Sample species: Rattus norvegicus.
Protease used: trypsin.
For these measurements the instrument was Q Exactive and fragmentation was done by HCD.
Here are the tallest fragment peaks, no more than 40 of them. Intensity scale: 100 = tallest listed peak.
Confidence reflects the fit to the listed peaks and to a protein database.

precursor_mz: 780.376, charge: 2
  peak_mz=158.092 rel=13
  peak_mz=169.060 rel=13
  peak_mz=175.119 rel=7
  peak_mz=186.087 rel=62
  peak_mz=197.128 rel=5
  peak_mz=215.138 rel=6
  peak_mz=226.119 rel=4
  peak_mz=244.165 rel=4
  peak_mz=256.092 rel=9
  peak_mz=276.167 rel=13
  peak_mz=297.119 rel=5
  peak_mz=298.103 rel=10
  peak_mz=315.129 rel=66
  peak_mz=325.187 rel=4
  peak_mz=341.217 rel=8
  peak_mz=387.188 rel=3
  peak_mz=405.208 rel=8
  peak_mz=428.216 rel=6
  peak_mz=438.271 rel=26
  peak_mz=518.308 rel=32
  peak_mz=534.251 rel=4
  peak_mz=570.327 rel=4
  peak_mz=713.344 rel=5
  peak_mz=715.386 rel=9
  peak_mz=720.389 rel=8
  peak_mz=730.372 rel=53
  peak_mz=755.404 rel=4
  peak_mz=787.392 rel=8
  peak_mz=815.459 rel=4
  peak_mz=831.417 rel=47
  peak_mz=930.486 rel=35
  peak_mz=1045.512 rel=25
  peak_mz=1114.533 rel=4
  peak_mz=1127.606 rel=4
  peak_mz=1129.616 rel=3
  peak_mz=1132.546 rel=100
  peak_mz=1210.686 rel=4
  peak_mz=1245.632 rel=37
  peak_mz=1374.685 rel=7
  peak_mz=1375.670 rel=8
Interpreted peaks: {"a2": 158.092, "b2-17": 169.060, "y1": 175.119, "b2": 186.087, "PV internal": 197.128, "y2": 276.167, "b3-18": 297.119, "b3-17": 298.103, "b3": 315.129, "y3": 405.208, "b4": 428.216, "y4": 534.251, "y6-17": 713.344, "y6": 730.372, "y7": 831.417, "y8": 930.486, "y9": 1045.512, "y10-18": 1114.533, "y10": 1132.546, "y11": 1245.632}
Leading candidate: NAEISDVTPVEETR
Conf.: highly likely
PTMs: none
Monoisotopic mass: 1558.7475 Da
Intensity explained: 77%
Backbone bonds with an ion: 11 of 13
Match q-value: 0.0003
From protein: Guanine nucleotide-binding protein-like 3 (Gnl3, Q811S9)
Location: 489-502